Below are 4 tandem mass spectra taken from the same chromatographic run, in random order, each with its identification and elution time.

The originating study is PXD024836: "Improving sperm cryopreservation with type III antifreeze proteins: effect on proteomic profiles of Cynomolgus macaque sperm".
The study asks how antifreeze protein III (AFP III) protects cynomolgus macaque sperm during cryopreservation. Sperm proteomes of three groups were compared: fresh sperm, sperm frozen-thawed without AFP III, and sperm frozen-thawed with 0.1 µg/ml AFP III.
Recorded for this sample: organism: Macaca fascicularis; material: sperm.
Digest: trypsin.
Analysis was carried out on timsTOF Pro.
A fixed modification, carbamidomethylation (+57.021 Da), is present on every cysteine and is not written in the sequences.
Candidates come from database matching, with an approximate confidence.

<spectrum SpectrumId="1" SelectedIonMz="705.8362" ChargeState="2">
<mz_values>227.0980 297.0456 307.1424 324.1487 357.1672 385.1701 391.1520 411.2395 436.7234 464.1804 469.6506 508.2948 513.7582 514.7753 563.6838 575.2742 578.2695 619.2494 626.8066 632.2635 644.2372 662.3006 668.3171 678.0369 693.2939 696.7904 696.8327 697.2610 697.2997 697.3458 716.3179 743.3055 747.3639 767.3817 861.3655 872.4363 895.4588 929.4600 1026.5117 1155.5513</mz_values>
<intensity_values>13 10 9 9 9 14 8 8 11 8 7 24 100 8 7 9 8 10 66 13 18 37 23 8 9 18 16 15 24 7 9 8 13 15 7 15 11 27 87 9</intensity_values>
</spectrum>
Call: GTPEPGPLSAAEER
Conf.: firm, 99%
Annotated peaks: 385.1701 = b4+, 436.7234 = y8++, 513.7582 = y10++, 575.2742 = y5+, 626.8066 = y12++, 662.3006 = y6+, 668.3171 = y13-H2O++, 696.8327 = p-H2O++, 872.4363 = y8+, 929.4600 = y9+, 1026.5117 = y10+, 1155.5513 = y11+
Eluted at 19.6 min

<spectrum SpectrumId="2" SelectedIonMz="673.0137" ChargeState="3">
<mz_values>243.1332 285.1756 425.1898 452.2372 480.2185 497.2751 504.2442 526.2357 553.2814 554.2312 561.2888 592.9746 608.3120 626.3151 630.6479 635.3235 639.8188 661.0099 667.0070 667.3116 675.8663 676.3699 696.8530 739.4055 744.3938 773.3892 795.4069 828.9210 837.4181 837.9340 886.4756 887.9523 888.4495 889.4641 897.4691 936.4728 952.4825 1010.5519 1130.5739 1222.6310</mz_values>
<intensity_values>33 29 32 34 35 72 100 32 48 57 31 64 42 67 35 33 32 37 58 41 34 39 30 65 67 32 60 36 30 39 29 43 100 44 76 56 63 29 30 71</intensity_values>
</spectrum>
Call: IETWHKPDLGTLENVHK
Conf.: firm, 99%
Annotated peaks: 243.1332 = b2+, 425.1898 = TWH internal, 452.2372 = WHK internal, 480.2185 = ENVH internal, 497.2751 = y4+, 504.2442 = b8++, 553.2814 = TWHK internal, 554.2312 = ETWH internal, 608.3120 = y5-H2O+, 626.3151 = y5+, 635.3235 = y16+++, 639.8188 = b11++, 667.0070 = p-H2O+++, 667.3116 = b5+, 675.8663 = y12++, 676.3699 = y12++ 13C, 739.4055 = y6+, 744.3938 = y13++, 795.4069 = b6+, 828.9210 = y14-NH3++, 887.9523 = y15++, 897.4691 = y8+, 952.4825 = y16++, 1010.5519 = y9+, 1222.6310 = y11+
Eluted at 27.0 min

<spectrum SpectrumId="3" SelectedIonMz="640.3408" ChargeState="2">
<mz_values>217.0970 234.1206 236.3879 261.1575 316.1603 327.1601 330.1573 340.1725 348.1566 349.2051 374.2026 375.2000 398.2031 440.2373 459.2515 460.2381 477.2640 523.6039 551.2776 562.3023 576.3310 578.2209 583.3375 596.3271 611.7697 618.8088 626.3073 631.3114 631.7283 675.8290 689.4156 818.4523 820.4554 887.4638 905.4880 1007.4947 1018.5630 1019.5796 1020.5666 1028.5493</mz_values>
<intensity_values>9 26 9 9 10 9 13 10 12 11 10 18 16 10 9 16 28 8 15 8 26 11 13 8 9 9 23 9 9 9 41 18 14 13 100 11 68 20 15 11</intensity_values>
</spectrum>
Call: NFLSELVQTTK
Conf.: firm, 99%
Annotated peaks: 234.1206 = a2+, 261.1575 = FL internal, 349.2051 = y3+, 375.2000 = b3+, 459.2515 = y4-H2O+, 460.2381 = y4-NH3+, 477.2640 = y4+, 576.3310 = y5+, 689.4156 = y6+, 818.4523 = y7+, 905.4880 = y8+, 1018.5630 = y9+
Eluted at 56.2 min

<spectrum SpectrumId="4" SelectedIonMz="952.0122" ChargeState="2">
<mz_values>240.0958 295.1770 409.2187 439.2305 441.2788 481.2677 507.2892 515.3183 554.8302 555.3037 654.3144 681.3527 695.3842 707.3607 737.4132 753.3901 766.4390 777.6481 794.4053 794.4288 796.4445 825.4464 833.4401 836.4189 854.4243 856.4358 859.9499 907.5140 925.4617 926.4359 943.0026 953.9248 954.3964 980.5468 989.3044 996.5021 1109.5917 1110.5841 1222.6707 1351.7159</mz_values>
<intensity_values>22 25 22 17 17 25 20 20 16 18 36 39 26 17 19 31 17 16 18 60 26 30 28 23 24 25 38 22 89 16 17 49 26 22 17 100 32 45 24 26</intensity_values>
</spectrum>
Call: LAGPAAAELLAATVSTGFSR
Conf.: firm, 99%
Annotated peaks: 409.2187 = y3+, 481.2677 = b6+, 555.3037 = y11++, 654.3144 = y6+, 681.3527 = b8+, 753.3901 = y7+, 766.4390 = a9+, 794.4288 = b9+, 836.4189 = y8-H2O+, 854.4243 = y8+, 859.9499 = y18++, 907.5140 = b10+, 925.4617 = y9+, 943.0026 = p-H2O++, 996.5021 = y10+, 1109.5917 = y11+, 1222.6707 = y12+, 1351.7159 = y13+
Eluted at 76.6 min